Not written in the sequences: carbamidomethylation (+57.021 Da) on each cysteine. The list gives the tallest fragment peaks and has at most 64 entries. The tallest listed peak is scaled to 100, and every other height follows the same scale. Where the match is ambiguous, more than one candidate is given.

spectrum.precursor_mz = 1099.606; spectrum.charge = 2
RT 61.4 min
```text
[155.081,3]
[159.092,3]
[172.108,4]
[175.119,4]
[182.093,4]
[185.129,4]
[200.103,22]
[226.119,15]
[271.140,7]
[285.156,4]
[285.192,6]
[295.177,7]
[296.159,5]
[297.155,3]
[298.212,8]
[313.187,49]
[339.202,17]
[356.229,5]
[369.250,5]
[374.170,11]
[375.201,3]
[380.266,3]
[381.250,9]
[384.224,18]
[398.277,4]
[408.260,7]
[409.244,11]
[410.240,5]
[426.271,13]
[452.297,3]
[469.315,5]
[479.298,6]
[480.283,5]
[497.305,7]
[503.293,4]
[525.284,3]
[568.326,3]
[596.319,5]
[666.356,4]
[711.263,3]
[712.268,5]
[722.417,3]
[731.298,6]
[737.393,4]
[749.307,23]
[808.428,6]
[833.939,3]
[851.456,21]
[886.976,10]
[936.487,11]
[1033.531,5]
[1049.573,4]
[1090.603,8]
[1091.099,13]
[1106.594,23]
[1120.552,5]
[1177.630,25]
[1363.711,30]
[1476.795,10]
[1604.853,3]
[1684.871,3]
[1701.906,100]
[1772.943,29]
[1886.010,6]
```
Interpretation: QALIAPQLWAGIQAAYKAER, 50% or QAIIAPQLWAGIQAAYKAER, 50%
What each peak is (first sequence):
ion	m/z
y(15)	1701.906
b(3)	313.187
y(12)	1363.711
y(16)	1772.943
y(11)	1177.630
y(10)	1106.594
b(2)	200.103
y(15)++	851.456
internal IQAA	384.224
internal PQL	339.202
internal PQ	226.119
parent-NH3++	1091.099
b(4)	426.271
b(4)-NH3	409.244
y(8)	936.487
y(13)	1476.795
y(16)++	886.976
parent-H2O++	1090.603
internal ALI	298.212
b(3)-H2O	295.177
b(5)	497.305
internal QAA	271.140
b(4)-H2O	408.260
y(7)	808.428
a(3)	285.192
b(5)-H2O	479.298
b(3)-NH3	296.159
internal IAPQ	410.240
internal PQLWA	596.319
internal ALIA	369.250
b(5)-NH3	480.283
a(5)	469.315
b(2)-H2O	182.093
y(5)	666.356
y(4)	503.293
internal AL	185.129
y(6)	737.393
y(1)	175.119
y(9)	1049.573
a(4)	398.277
a(2)	172.108
y(15)-NH3	1684.871
immonium W	159.092
internal PQLW	525.284
internal APQ	297.155
y(14)	1604.853
b(7)	722.417
y(3)	375.201

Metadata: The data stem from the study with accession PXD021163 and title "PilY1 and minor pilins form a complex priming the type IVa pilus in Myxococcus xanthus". Sample organism: Myxococcus xanthus DK 1622. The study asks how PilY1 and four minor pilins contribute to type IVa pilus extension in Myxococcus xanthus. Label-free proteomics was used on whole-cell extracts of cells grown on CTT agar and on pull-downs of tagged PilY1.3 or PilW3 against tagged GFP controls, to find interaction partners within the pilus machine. Sample conditions: strain: DK1622 derivative. The digestion used trypsin. Spectrometer: Q Exactive.